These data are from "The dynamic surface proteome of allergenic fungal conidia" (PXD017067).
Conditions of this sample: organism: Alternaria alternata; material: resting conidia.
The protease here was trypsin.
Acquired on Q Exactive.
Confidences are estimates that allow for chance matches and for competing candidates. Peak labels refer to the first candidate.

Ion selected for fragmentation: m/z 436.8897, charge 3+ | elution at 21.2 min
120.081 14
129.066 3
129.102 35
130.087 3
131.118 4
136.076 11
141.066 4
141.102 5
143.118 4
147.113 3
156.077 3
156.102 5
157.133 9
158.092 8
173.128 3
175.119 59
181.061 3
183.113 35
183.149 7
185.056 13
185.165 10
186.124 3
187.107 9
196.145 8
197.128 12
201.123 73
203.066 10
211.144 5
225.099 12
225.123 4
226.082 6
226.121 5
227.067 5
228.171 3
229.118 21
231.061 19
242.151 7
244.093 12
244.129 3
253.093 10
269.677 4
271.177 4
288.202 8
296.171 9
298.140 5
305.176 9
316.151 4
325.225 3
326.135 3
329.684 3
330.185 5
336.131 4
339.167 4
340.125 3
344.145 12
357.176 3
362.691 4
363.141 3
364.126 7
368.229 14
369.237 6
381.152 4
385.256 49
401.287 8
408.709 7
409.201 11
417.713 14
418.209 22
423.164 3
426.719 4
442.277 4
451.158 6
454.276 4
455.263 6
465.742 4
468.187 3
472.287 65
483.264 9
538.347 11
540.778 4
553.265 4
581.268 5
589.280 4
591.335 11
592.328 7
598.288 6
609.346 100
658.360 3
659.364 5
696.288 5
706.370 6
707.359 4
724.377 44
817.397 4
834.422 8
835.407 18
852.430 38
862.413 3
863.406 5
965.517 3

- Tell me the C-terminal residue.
  R, that is, arginine.

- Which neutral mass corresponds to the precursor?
  The value is 1307.647 Da, the product of (m/z − 1.00728) and 3.

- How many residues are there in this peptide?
  Its length is 11 residues.

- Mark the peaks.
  [(609.346, "y5"), (201.123, "a2"), (472.287, "y4"), (175.119, "y1"), (385.256, "y3"), (724.377, "y6"), (852.430, "y7"), (418.209, "y7-NH3^2"), (229.118, "b2"), (231.061, "int. DD"), (835.407, "y7-NH3"), (417.713, "y7-H2O^2"), (368.229, "y3-NH3"), (225.099, "int. HS"), (344.145, "b3"), (244.093, "int. QD"), (591.335, "y5-H2O"), (253.093, "int. DH"), (203.066, "int. DD-CO"), (296.171, "y5-H2O^2"), (483.264, "y8^2"), (305.176, "y5^2"), (158.092, "y1-NH3"), (834.422, "y7-H2O"), (288.202, "y2"), (183.149, "int. PL-CO"), (242.151, "int. IQ"), (706.370, "y6-H2O"), (455.263, "y4-NH3"), (598.288, "y10^2"), (211.144, "int. PL"), (362.691, "y6^2"), (454.276, "y4-H2O"), (381.152, "int. QDH"), (540.778, "y9^2"), (589.280, "y10-H2O^2"), (316.151, "a3"), (271.177, "y2-NH3"), (426.719, "y7^2"), (326.135, "b3-H2O"), (340.125, "int. DHS"), (965.517, "y8"), (468.187, "int. QDHS"), (357.176, "int. DIQ")]

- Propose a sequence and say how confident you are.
  LDDIQDHSPLR
Certainty: 0.99
Close rivals: none close

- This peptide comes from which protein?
  geranylgeranyl diphosphate synthase (AA0117_g9093, A0A4Q4N8L2, Alternaria alternata), residues 462 to 472 (other genes whose proteins hold it: 1).

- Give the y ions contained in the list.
  y1, y2, y3, y4, y5, y6, y7, y8, y9 and y10.